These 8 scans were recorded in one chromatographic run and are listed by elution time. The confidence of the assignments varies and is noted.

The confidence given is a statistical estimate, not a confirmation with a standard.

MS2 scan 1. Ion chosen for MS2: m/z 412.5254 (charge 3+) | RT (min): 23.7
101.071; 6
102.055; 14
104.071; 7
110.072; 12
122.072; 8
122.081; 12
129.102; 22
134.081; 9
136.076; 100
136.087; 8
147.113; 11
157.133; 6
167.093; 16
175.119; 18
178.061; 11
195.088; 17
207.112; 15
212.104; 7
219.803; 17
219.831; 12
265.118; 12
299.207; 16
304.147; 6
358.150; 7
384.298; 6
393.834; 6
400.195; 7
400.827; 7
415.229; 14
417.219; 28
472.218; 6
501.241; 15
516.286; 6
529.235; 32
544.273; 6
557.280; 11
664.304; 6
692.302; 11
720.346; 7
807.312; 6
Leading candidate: (+57.02)-GREEYEGPNK - weak; or GRE(+57.02)EYEGPNK - very weak
Marked peaks, taking the likeliest candidate: 102.06 imm E, 129.10 y1-H2O, 136.08 imm Y, 147.11 y1, 265.12 b4^2, 400.20 b3, 415.23 y4, 501.24 a4, 529.24 b4, 544.27 y5, 664.30 a5, 692.30 b5

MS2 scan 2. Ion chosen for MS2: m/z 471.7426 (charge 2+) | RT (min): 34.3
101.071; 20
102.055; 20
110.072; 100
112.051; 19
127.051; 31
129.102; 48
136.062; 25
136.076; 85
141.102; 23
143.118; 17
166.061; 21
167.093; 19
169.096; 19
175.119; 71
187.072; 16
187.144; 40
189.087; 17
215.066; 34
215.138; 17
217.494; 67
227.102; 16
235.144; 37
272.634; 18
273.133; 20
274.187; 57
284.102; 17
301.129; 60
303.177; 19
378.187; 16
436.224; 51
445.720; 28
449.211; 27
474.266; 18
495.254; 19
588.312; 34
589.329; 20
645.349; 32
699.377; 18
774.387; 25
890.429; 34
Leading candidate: APEYLH(+57.02)R - weak
Marked peaks: 102.06 imm E, 110.07 imm H, 136.08 imm Y, 141.10 a2, 169.10 b2, 175.12 y1, 436.22 y6^2, 645.35 y4, 774.39 y5

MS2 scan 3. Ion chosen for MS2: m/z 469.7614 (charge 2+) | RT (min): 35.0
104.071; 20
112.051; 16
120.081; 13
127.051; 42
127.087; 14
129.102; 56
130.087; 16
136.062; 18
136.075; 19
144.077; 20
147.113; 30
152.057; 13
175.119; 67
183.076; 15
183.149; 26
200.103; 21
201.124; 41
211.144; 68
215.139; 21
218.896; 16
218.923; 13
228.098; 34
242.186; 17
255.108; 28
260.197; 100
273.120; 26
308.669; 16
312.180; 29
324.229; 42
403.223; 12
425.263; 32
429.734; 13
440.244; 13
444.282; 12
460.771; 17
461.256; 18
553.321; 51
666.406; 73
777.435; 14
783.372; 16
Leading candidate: (+57.02)-NTLQLHR - moderate
Marked peaks: 144.08 a1, 175.12 y1, 255.11 b2-H2O, 273.12 b2, 312.18 y2, 425.26 y3, 553.32 y4, 666.41 y5

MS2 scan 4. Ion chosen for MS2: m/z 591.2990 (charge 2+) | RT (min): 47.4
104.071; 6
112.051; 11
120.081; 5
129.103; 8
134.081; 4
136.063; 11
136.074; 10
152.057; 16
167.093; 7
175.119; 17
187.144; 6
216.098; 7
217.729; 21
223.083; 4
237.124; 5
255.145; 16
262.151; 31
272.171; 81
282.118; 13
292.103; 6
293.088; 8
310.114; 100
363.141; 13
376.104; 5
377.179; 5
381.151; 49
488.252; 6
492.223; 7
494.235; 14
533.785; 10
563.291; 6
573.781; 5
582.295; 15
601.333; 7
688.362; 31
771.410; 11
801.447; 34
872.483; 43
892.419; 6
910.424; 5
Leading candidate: DH(+57.02)AISLSEPR - moderate
Marked peaks: 175.12 y1, 255.15 y2-NH3, 272.17 y2, 282.12 a2, 292.10 b2-H2O, 310.11 b2, 363.14 b3-H2O, 381.15 b3, 494.24 b4, 533.79 y9^2, 582.30 precursor-H2O^2, 601.33 y5, 688.36 y6, 801.45 y7, 872.48 y8, 892.42 b8-H2O, 910.42 b8

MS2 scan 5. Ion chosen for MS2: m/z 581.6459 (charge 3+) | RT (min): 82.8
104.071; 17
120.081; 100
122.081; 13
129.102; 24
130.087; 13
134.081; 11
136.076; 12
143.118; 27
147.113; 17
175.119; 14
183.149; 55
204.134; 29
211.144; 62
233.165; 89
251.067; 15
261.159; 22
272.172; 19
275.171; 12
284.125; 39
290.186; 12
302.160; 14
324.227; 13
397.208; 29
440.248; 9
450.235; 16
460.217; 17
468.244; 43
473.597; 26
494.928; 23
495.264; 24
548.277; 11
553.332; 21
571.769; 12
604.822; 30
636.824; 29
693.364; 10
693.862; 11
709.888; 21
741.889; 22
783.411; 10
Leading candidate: LFPLIQTM(+15.99)H(+57.02)SNLAGK - moderate
Marked peaks: 120.08 imm F, 129.10 y1-H2O, 130.09 y1-NH3, 147.11 y1, 204.13 y2, 233.17 a2, 261.16 b2, 275.17 y3, 324.23 int(PLI), 494.93 y13^3, 495.26 y13^3 isotope, 553.33 int(PLIQT), 571.77 y10-NH3^2, 604.82 y11-CH4SO^2, 636.82 y11^2, 693.36 y12^2, 693.86 y12^2 isotope, 709.89 y13-CH4SO^2, 741.89 y13^2, 783.41 y7

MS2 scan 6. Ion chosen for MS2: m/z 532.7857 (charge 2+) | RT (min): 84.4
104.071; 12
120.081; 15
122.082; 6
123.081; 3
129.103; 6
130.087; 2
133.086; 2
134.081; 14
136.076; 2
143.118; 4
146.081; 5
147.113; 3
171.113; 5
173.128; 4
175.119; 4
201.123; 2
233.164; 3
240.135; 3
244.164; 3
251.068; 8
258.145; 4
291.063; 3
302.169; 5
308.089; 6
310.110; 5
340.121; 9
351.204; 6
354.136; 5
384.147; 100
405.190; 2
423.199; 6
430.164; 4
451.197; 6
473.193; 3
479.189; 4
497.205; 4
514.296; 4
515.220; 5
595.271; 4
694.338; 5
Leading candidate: LGSLVDE(+57.02)FK - very weak; or LGSLVD(+57.02)EFK - very weak
Marked peaks, taking the likeliest candidate: 120.08 imm F, 129.10 y1-H2O, 130.09 y1-NH3, 143.12 a2, 147.11 y1, 171.11 b2, 240.14 b3-H2O, 258.15 b3, 595.27 y4, 694.34 y5

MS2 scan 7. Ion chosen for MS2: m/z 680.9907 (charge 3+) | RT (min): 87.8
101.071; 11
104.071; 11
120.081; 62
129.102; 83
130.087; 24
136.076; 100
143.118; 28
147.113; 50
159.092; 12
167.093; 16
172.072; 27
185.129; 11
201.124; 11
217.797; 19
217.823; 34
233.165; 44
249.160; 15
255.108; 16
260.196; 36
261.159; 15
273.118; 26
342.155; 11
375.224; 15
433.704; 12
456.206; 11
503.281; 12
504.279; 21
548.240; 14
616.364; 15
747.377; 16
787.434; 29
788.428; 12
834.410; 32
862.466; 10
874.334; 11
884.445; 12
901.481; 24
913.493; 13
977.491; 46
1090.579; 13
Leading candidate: LFFH(+57.02)C(+57.02)SQYNGNLQDLK - weak; or (+57.02)-LFFHC(+57.02)SQYNGNLQDLK - very weak
Marked peaks, taking the likeliest candidate: 101.07 imm Q, 120.08 imm F, 129.10 y1-H2O, 130.09 y1-NH3, 136.08 imm Y, 147.11 y1, 172.07 int(NG), 233.17 a2, 260.20 y2, 261.16 b2, 342.16 int(FH(+57.02)), 375.22 y3, 503.28 y4, 616.36 y5, 787.43 y7, 884.45 y8-NH3, 901.48 y8

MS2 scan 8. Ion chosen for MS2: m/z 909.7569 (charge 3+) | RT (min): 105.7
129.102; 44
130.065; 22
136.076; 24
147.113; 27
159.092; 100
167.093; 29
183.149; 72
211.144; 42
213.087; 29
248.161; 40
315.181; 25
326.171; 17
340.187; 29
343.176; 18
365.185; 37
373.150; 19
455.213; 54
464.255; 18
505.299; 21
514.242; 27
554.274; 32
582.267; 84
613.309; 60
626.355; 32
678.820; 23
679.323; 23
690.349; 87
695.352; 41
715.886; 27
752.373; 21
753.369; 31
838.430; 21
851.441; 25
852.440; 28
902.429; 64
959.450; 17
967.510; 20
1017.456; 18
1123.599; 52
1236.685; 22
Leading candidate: (+57.02)-VWGNVGTVEWADPIEDPDPEVM(+15.99)AK - very weak
Marked peaks: 129.10 a1, 147.11 y1, 159.09 imm W, 183.15 int(PI-CO), 211.14 int(PI), 213.09 int(DP), 315.18 a2, 326.17 int(DPI), 340.19 int(PIE), 343.18 b2, 365.19 y3, 373.15 int(WAD), 455.21 int(DPIE), 464.26 y4, 514.24 b4, 613.31 b5, 626.36 y6-CH4SO, 678.82 y12^2, 679.32 y12^2 isotope, 690.35 y6, 753.37 b7-H2O, 838.43 y8-CH4SO, 852.44 b8-H2O, 902.43 y8, 1017.46 y9

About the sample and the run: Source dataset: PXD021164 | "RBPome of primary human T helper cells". Sampled organism(s): Homo sapiens. Sample details: material: CD4+ T helper cells (TH0 culture); treatment: UV crosslinking; extract: oligo-dT RNA interactome capture eluate, RNase treated. For digestion, trypsin was used. Measured on Q Exactive HF (HCD).